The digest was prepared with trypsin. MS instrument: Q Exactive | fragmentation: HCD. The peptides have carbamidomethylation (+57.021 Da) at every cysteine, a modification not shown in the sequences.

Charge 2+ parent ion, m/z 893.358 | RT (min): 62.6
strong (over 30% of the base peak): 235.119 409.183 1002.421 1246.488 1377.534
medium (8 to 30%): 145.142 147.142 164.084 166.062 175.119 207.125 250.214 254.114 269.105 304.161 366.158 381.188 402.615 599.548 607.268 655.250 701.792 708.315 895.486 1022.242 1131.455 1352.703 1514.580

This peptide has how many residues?
Number of residues: 15.

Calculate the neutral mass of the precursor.
Computed: 1784.701 Da. Method: (m/z − 1.00728) × 2.

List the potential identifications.
SSPHMDEYMTSSEER
Posterior probability: 99%
Other contenders: none

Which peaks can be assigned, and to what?
y1 175.12; internal-PH-CO 207.13; internal-PH 235.12; b3-H2O 254.11; internal-HM 269.11; y2 304.16; internal-PHM 366.16; a4 381.19; b4 409.18; y5 607.27; b6 655.25; y6 708.32; y8 1002.42; y9 1131.46; y10 1246.49; y11 1377.53; y12 1514.58

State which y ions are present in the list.
y1, y2, y5, y6, y8, y9, y10, y11 and y12.

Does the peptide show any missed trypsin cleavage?
No missed sites.

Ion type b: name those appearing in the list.
b4 and b6.

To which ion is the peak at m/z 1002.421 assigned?
m/z 1002.421 is labelled y8, which refers to the last 8 residues (YMTSSEER), charge 1+.